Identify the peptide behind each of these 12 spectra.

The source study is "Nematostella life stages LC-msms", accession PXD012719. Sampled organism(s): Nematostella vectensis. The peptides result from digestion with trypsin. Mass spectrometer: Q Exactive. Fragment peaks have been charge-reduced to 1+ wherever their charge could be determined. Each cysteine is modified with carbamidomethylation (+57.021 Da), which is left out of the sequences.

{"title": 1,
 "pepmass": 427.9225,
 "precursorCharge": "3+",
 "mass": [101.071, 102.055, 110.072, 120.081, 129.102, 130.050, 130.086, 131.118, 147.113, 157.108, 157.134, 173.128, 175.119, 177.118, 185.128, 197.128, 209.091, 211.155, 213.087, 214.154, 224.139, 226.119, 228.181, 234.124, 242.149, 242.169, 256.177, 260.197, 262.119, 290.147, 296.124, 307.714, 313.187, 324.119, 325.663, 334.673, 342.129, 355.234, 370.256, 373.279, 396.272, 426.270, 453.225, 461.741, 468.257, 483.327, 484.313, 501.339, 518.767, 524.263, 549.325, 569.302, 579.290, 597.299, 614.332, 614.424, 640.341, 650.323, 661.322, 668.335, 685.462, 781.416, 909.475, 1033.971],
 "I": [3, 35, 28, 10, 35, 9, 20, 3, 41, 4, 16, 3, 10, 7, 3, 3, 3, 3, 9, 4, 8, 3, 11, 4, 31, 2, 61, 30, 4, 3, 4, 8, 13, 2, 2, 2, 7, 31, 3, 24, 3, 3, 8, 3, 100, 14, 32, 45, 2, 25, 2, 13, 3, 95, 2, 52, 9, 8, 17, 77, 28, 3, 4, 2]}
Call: RVPDEAIQLLK
Probability: 0.99
Taxon: Nematostella vectensis | Residues whose order the peaks leave open: R1-V2
Ion assignments:
- 147.113: y1
- 260.197: y2
- 373.279: y3
- 501.339: y4
- 614.424: y5
- 307.714: y5(2+)
- 685.462: y6
- 256.177: b2
- 177.118: b3(2+)
- 468.257: b4
- 597.299: b5
- 668.335: b6
- 334.673: b6(2+)
- 781.416: b7
- 909.475: b8
- 129.102: y1-H2O
- 130.086: y1-NH3
- 483.327: y4-H2O
- 484.313: y4-NH3
- 120.081: b2-NH3(2+)
- 226.119: b4-NH3(2+)
- 579.290: b5-H2O
- 290.147: b5-H2O(2+)
- 650.323: b6-H2O
- 325.663: b6-H2O(2+)
- 228.181: a2
- 569.302: a5
- 640.341: a6
- 157.134: int. AI-CO
- 185.128: int. AI
- 197.128: int. VP
- 213.087: int. PD
- 214.154: int. IQ-CO
- 242.149: int. IQ
- 313.187: int. AIQ
- 324.119: int. PDE-H2O
- 342.129: int. PDE
- 355.234: int. IQL
- 426.270: int. AIQL
- 101.071: imm(Q)
- 102.055: imm(E)

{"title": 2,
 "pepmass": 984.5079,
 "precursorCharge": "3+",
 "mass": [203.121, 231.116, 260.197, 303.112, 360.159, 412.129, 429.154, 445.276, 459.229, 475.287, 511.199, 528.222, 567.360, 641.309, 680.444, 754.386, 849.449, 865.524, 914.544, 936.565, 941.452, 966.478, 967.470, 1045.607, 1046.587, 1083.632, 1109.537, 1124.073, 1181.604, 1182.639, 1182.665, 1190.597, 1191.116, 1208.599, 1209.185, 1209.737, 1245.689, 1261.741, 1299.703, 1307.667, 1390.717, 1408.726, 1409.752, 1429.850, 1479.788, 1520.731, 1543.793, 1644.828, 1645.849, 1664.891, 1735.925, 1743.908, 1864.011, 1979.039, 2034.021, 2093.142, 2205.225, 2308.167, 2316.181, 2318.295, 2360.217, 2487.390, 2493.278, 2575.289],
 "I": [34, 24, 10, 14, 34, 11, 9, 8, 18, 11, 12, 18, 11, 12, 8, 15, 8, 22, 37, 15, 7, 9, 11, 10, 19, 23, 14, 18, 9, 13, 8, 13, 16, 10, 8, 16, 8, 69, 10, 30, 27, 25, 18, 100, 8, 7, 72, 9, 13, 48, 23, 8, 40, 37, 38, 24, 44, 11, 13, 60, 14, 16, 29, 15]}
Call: MVEVLAEEAHVVTPM[Oxidation]SEFAGQIHAIVK
Probability: 0.98
Taxon: Nematostella vectensis | Residues whose order the peaks leave open: M1-V2, A6-H10, P14-M15, S16-E17, G20-Q21, H23-K27
Ion assignments:
- 567.360: y5
- 680.444: y6
- 865.524: y8
- 936.565: y9
- 1083.632: y10
- 1299.703: y12
- 1543.793: y14
- 1644.828: y15
- 1743.908: y16
- 1190.597: y22(2+)
- 2493.278: y23
- 231.116: b2
- 360.159: b3
- 459.229: b4
- 1109.537: b10
- 1208.599: b11
- 1307.667: b12
- 1408.726: b13
- 1479.788: y14-CH4SO
- 1181.604: y22-H2O(2+)
- 754.386: b7-H2O
- 203.121: a2

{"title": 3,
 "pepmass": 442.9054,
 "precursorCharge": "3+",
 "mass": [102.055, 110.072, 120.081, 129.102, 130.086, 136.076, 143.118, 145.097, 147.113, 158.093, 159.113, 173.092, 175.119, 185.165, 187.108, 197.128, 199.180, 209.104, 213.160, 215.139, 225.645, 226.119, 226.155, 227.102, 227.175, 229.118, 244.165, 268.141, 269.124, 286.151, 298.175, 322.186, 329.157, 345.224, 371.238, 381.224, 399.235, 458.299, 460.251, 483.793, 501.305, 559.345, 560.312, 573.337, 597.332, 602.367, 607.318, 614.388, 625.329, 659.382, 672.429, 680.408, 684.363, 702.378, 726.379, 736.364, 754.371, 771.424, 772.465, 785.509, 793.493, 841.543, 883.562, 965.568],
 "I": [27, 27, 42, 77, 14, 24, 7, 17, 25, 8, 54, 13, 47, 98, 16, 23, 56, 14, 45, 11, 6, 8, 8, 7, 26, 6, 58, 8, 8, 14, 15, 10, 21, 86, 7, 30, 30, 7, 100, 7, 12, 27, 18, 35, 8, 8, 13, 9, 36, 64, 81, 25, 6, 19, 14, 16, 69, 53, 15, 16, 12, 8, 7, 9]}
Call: ERLPEEIDGLR
Probability: 0.99
Taxon: Nematostella vectensis | Residues whose order the peaks leave open: E1-R2, P4-E5, G9-L10
Ion assignments:
- 175.119: y1
- 345.224: y3
- 460.251: y4
- 573.337: y5
- 702.378: y6
- 286.151: b2
- 399.235: b3
- 625.329: b5
- 754.371: b6
- 158.093: y1-NH3
- 684.363: y6-H2O
- 268.141: b2-H2O
- 269.124: b2-NH3
- 381.224: b3-H2O
- 607.318: b5-H2O
- 736.364: b6-H2O
- 102.055: a1
- 371.238: a3
- 597.332: a5
- 726.379: a6

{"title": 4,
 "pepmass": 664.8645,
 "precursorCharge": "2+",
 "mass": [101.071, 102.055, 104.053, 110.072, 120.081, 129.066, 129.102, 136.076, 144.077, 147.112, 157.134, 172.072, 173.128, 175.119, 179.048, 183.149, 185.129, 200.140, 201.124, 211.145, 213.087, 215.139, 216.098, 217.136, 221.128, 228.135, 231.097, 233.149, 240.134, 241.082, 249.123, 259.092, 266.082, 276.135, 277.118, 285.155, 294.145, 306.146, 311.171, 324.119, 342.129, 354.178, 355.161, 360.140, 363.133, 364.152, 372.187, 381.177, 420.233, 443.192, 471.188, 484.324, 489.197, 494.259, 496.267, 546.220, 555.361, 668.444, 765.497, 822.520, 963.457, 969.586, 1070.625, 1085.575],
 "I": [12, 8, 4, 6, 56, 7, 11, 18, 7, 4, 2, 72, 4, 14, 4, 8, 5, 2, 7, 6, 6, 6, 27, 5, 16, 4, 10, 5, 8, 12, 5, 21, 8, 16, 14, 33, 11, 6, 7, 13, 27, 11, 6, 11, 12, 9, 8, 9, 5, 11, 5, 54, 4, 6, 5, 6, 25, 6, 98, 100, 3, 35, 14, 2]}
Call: EETFGPLAPLVR
Probability: 0.99
Taxon: Nematostella vectensis | Residues whose order the peaks leave open: P9-V11
Ion assignments:
- 175.119: y1
- 484.324: y4
- 555.361: y5
- 668.444: y6
- 765.497: y7
- 822.520: y8
- 969.586: y9
- 1070.625: y10
- 259.092: b2
- 360.140: b3
- 241.082: b2-H2O
- 342.129: b3-H2O
- 489.197: b4-H2O
- 546.220: b5-H2O
- 102.055: a1
- 231.097: a2
- 157.134: int. LA-CO
- 183.149: int. PL-CO
- 185.129: int. LA
- 211.145: int. PL
- 221.128: int. TF-CO
- 249.123: int. TF
- 306.146: int. TFG
- 120.081: imm(F)

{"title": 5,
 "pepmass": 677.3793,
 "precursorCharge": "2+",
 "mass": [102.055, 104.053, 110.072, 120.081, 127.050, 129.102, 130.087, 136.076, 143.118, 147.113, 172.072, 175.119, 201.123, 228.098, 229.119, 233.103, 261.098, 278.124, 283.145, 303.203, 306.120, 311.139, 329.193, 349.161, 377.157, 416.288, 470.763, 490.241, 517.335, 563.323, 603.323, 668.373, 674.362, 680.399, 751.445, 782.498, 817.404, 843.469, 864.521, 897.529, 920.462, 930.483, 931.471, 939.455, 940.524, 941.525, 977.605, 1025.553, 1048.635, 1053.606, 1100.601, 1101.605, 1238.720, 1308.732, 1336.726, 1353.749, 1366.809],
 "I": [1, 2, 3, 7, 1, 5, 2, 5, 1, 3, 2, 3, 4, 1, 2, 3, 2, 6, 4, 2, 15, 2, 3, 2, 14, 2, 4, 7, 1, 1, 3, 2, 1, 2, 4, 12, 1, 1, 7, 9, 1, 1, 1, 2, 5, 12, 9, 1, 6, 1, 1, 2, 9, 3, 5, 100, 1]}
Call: DLIDDALLRPGR
Probability: 0.90
Taxon: Nematostella vectensis | Residues whose order the peaks leave open: I3-D4, A6-R9, P10-G11
Ion assignments:
- 175.119: y1
- 329.193: y3
- 782.498: y7
- 897.529: y8
- 563.323: y10(2+)
- 1238.720: y11
- 229.119: b2
- 1025.553: b9
- 201.123: a2
- 668.373: p-H2O(2+)
- 1353.749: p

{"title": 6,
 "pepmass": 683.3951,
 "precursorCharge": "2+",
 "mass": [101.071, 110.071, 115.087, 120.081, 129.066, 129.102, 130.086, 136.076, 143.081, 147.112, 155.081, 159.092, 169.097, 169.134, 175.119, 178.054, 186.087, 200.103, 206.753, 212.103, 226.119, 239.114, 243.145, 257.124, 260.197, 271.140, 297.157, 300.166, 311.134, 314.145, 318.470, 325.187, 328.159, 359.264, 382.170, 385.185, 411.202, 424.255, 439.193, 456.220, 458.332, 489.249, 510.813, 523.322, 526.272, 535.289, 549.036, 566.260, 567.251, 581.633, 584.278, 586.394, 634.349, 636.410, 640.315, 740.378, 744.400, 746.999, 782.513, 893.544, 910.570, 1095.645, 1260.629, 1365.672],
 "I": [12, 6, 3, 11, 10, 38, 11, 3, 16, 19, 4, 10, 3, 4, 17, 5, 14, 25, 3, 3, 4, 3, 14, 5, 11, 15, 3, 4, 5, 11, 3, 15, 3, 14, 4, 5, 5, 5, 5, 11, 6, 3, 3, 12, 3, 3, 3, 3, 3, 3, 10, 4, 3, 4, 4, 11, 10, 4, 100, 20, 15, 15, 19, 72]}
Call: AAGAGQQPVQVVIK
Probability: 0.99
Taxon: Nematostella vectensis | Residues whose order the peaks leave open: P8-V9
Ion assignments:
- 147.112: y1
- 260.197: y2
- 359.264: y3
- 458.332: y4
- 586.394: y5
- 782.513: y7
- 910.570: y8
- 1095.645: y10
- 143.081: b2
- 200.103: b3
- 271.140: b4
- 328.159: b5
- 456.220: b6
- 584.278: b7
- 129.102: y1-H2O
- 130.086: y1-NH3
- 893.544: y8-NH3
- 439.193: b6-NH3
- 566.260: b7-H2O
- 567.251: b7-NH3
- 115.087: a2
- 243.145: a4
- 300.166: a5
- 129.066: int. AG
- 186.087: int. GQ
- 226.119: int. QP
- 257.124: int. QQ
- 314.145: int. GQQ
- 325.187: int. QPV
- 385.185: int. AGQQ
- 424.255: int. PVQV
- 523.322: int. PVQVV
- 636.410: int. PVQVVI
- 101.071: imm(Q)

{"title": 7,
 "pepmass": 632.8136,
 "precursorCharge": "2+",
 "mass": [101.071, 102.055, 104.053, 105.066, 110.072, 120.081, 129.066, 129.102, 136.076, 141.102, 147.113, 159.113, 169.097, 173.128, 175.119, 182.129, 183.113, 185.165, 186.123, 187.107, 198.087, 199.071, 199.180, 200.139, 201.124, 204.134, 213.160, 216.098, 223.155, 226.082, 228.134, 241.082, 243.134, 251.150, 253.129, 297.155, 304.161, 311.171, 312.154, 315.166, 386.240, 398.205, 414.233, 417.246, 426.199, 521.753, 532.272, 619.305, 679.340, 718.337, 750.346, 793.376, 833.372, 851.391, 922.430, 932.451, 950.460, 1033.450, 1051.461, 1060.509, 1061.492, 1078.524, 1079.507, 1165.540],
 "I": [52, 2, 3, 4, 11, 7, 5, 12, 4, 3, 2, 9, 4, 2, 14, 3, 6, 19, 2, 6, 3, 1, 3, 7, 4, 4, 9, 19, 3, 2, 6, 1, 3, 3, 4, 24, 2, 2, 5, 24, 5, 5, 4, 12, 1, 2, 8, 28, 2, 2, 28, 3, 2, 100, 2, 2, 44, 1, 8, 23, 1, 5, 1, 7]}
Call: VSQVTMSDLER
Probability: 0.99
Taxon: Nematostella vectensis | Residues whose order the peaks leave open: V1-S2
Ion assignments:
- 175.119: y1
- 304.161: y2
- 417.246: y3
- 532.272: y4
- 619.305: y5
- 750.346: y6
- 851.391: y7
- 426.199: y7(2+)
- 950.460: y8
- 1078.524: y9
- 187.107: b2
- 315.166: b3
- 414.233: b4
- 932.451: y8-H2O
- 1060.509: y9-H2O
- 1061.492: y9-NH3
- 169.097: b2-H2O
- 297.155: b3-H2O
- 159.113: a2
- 386.240: a4
- 173.128: int. VT-CO
- 183.113: int. VT-H2O
- 198.087: int. SQ-H2O
- 200.139: int. QV-CO
- 201.124: int. VT
- 216.098: int. SQ
- 228.134: int. QV
- 243.134: int. LE
- 101.071: imm(Q)
- 102.055: imm(E)
- 104.053: imm(M)

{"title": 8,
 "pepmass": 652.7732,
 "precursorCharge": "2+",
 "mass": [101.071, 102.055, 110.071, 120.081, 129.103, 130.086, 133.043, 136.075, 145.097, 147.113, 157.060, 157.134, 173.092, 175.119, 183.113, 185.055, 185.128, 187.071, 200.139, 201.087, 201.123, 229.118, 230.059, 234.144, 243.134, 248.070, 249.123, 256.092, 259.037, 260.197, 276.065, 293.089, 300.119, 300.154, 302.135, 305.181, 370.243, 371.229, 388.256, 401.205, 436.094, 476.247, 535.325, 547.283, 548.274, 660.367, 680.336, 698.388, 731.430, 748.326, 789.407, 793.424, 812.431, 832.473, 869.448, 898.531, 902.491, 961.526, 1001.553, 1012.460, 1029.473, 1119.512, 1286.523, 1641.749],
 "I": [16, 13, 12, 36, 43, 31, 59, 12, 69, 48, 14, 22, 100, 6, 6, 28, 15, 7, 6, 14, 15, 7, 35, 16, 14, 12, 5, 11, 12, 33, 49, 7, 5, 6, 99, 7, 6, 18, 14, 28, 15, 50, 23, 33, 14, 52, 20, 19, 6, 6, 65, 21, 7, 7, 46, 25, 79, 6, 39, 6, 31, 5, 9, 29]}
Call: CDCGNYFQLK
Probability: 0.99
Taxon: Nematostella vectensis | Residues whose order the peaks leave open: C1-D2
Ion assignments:
- 147.113: y1
- 260.197: y2
- 388.256: y3
- 535.325: y4
- 698.388: y5
- 812.431: y6
- 869.448: y7
- 1029.473: y8
- 276.065: b2
- 436.094: b3
- 129.103: y1-H2O
- 130.086: y1-NH3
- 370.243: y3-H2O
- 371.229: y3-NH3
- 1012.460: y8-NH3
- 133.043: a1
- 248.070: a2
- 101.071: imm(Q)
- 120.081: imm(F)
- 136.075: imm(Y)

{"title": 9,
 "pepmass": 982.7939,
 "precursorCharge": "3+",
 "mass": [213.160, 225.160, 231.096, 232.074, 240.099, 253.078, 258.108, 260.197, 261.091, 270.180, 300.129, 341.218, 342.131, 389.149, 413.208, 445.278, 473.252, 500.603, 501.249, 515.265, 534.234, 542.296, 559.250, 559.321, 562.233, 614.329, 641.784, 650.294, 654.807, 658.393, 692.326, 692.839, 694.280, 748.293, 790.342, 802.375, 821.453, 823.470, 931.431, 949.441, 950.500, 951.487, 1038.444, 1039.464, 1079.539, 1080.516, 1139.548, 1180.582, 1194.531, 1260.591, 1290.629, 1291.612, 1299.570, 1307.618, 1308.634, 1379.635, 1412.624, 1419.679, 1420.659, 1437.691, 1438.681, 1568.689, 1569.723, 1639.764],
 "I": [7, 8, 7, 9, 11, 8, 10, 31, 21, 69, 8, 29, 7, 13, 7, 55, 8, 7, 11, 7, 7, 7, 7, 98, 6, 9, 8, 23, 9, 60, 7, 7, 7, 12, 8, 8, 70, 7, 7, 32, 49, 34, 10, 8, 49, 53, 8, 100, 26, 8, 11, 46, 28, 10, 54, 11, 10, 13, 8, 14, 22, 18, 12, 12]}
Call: GVLACLDGYMNIAMEQTEEYVNGQLK
Probability: 0.99
Taxon: Nematostella vectensis | Residues whose order the peaks leave open: G1-L3, D7-Y9, M10-N11, A13-M14, G23-Q24, L25-K26
Ion assignments:
- 260.197: y2
- 445.278: y4
- 559.321: y5
- 658.393: y6
- 821.453: y7
- 950.500: y8
- 1079.539: y9
- 1180.582: y10
- 1308.634: y11
- 1437.691: y12
- 1639.764: y14
- 270.180: b3
- 341.218: b4
- 501.249: b5
- 614.329: b6
- 949.441: b9
- 1194.531: b11
- 1307.618: b12
- 542.296: y5-NH3
- 1290.629: y11-H2O
- 1291.612: y11-NH3
- 1419.679: y12-H2O
- 1420.659: y12-NH3
- 931.431: b9-H2O
- 473.252: a5
- 213.160: int. VL
- 231.096: int. TE
- 232.074: int. AC
- 240.099: int. EQ-H2O
- 258.108: int. EQ
- 261.091: int. ME
- 300.129: int. NGQ
- 389.149: int. CLD

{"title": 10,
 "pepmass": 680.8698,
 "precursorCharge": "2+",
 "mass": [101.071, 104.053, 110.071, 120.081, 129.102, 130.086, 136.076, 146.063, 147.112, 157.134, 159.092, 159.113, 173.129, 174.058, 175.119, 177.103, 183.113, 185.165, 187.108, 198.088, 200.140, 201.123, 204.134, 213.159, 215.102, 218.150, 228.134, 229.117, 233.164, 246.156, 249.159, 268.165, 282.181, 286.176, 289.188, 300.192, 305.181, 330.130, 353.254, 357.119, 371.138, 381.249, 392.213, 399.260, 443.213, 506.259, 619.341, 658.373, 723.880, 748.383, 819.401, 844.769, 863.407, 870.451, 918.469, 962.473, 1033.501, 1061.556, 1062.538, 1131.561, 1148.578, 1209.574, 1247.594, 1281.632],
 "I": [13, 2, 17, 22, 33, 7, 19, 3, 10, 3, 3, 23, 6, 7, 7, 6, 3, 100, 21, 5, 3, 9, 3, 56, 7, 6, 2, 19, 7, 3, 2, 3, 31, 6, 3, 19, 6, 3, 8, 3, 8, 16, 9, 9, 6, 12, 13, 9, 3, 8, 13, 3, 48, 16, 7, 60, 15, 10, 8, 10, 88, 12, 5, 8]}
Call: LVSVVDELNSTGK
Probability: 0.99
Taxon: Nematostella vectensis | Residues whose order the peaks leave open: L1-V2
Ion assignments:
- 147.112: y1
- 204.134: y2
- 305.181: y3
- 392.213: y4
- 506.259: y5
- 619.341: y6
- 748.383: y7
- 863.407: y8
- 962.473: y9
- 1148.578: y11
- 213.159: b2
- 300.192: b3
- 399.260: b4
- 129.102: y1-H2O
- 130.086: y1-NH3
- 187.108: y2-NH3
- 1131.561: y11-NH3
- 282.181: b3-H2O
- 381.249: b4-H2O
- 185.165: a2
- 200.140: int. LN-CO
- 215.102: int. VD
- 228.134: int. LN
- 268.165: int. VSV-H2O
- 286.176: int. VSV
- 443.213: int. VVDE

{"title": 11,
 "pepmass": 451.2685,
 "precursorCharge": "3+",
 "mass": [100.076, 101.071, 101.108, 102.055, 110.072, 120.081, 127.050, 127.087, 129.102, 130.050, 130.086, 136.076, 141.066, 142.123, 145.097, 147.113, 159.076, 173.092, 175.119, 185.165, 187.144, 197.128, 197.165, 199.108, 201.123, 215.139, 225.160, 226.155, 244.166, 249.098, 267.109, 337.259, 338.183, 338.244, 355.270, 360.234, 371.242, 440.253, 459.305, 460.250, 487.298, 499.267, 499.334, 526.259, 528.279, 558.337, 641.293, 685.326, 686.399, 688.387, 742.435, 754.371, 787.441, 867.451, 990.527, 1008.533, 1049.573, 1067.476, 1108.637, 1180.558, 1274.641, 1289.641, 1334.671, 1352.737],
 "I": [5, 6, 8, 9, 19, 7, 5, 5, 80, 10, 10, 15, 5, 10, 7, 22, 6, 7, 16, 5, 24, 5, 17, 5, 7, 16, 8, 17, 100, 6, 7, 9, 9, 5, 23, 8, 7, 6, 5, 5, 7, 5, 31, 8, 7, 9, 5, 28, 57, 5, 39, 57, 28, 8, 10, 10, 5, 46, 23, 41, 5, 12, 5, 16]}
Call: KLIPEGGGKIDPK
Probability: 0.90
Residues whose order the peaks leave open: K1-I3, P4-D11
Ion assignments:
- 147.113: y1
- 244.166: y2
- 499.267: y10(2+)
- 355.270: b3
- 1108.637: b11
- 129.102: y1-H2O
- 130.086: y1-NH3
- 226.155: y2-H2O
- 225.160: b2-NH3
- 337.259: b3-H2O
- 338.244: b3-NH3
- 101.108: a1
- 526.259: int. PEGGGK
- 102.055: imm(E)

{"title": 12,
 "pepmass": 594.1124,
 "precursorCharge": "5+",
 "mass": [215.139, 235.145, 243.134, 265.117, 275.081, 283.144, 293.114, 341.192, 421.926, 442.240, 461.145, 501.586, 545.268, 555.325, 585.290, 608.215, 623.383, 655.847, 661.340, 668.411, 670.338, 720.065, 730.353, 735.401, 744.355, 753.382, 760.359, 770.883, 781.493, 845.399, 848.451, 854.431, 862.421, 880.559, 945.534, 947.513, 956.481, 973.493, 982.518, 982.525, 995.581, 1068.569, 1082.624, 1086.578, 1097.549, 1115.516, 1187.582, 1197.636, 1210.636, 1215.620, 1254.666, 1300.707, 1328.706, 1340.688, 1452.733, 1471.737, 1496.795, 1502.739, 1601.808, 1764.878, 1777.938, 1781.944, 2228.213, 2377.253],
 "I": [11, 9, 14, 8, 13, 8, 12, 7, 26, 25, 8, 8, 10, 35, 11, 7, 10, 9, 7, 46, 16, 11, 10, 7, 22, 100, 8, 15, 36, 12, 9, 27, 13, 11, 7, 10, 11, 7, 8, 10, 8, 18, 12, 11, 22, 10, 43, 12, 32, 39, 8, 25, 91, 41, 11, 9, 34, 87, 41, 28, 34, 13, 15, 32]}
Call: IREETDTKIELPAEGSDSDVIIITGHK
Probability: 0.99
Taxon: Nematostella vectensis | Residues whose order the peaks leave open: I1-D6, P12-A13, E14-S16, G25-K27
Ion assignments:
- 341.192: y3
- 442.240: y4
- 555.325: y5
- 668.411: y6
- 781.493: y7
- 880.559: y8
- 995.581: y9
- 1082.624: y10
- 1197.636: y11
- 744.355: b6
- 845.399: b7
- 973.493: b8
- 1086.578: b9
- 1215.620: b10
- 1328.706: b11
- 1496.795: b13
- 1452.733: y14-H2O
- 1068.569: b9-H2O
- 655.847: b11-H2O(2+)
- 1300.707: a11